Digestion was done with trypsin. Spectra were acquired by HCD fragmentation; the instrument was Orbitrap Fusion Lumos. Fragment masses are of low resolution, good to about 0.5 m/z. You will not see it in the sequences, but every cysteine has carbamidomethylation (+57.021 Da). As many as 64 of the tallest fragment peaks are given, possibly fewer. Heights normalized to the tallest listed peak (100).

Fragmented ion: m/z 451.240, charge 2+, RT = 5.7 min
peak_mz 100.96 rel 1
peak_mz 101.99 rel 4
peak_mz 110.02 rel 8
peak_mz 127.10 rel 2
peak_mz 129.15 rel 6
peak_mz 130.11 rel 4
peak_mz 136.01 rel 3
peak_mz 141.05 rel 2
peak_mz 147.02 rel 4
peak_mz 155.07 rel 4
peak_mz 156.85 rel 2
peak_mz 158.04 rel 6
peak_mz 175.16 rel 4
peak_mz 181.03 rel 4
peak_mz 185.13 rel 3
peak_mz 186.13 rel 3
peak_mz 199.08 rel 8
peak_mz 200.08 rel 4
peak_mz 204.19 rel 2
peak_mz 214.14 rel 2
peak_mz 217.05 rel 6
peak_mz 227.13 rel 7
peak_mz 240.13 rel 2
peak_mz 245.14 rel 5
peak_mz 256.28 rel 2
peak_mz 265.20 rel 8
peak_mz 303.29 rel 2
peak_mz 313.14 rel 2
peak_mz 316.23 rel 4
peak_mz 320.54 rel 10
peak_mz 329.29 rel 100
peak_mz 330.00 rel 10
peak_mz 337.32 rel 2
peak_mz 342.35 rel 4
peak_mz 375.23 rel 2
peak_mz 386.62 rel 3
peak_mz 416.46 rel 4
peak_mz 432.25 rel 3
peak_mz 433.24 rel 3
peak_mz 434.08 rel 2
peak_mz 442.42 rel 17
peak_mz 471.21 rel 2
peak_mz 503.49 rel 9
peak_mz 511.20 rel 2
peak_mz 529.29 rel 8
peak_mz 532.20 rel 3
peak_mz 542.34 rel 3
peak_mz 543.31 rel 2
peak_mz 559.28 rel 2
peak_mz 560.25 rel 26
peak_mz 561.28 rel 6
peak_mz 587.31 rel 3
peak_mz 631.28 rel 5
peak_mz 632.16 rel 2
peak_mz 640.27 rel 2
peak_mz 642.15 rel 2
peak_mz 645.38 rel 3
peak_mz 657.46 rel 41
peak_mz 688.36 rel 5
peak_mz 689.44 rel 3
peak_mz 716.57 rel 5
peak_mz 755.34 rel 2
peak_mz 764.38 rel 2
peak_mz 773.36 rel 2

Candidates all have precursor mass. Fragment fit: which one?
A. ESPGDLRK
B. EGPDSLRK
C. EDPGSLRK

EDPGSLRK, candidate C.

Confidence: 0.99
Peak identities: 129.15 = y_1-H2O | 147.02 = y_1 | 217.05 = a_2 | 227.13 = b_2-H2O | 245.14 = b_2 | 320.54 = y_6-H2O^2 | 329.29 = y_6^2 | 342.35 = b_3 | 416.46 = y_3 | 442.42 = precursor-H2O^2 | 503.49 = y_4 | 542.34 = y_5-H2O | 560.25 = y_5 | 561.28 = y_5 13C | 657.46 = y_6